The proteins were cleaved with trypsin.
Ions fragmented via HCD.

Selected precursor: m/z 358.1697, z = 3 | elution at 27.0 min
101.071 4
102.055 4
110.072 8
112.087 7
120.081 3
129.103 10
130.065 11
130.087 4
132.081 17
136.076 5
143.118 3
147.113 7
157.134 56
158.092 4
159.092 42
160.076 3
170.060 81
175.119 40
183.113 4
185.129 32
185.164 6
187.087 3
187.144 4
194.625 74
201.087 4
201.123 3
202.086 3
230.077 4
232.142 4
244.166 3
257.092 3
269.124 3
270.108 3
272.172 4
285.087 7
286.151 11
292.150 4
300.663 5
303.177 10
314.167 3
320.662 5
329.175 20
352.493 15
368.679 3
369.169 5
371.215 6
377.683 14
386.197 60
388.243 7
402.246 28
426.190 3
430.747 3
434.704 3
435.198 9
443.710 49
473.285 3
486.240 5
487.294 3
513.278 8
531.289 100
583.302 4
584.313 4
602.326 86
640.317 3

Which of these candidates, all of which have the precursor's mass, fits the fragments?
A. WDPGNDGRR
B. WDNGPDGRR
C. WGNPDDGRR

WDNGPDGRR, labeled B. b and y ions matched: 5 for A, 7 for B and 4 for C.

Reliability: 99%
Fragment matches: 112.087 (Imm-R-NH3), 158.092 (y1-NH3), 159.092 (Imm-W), 175.119 (y1), 194.625 (y3++), 269.124 (internal NGP), 270.108 (internal GPD), 292.150 (y5-NH3++), 300.663 (y5++), 320.662 (y6-NH3++), 329.175 (y6++), 352.493 (prec-NH3+++), 371.215 (y3-NH3), 377.683 (y7-NH3++), 386.197 (y7++), 388.243 (y3), 434.704 (y8-H2O++), 435.198 (y8-NH3++), 443.710 (y8++), 486.240 (y4-NH3), 640.317 (y6-NH3)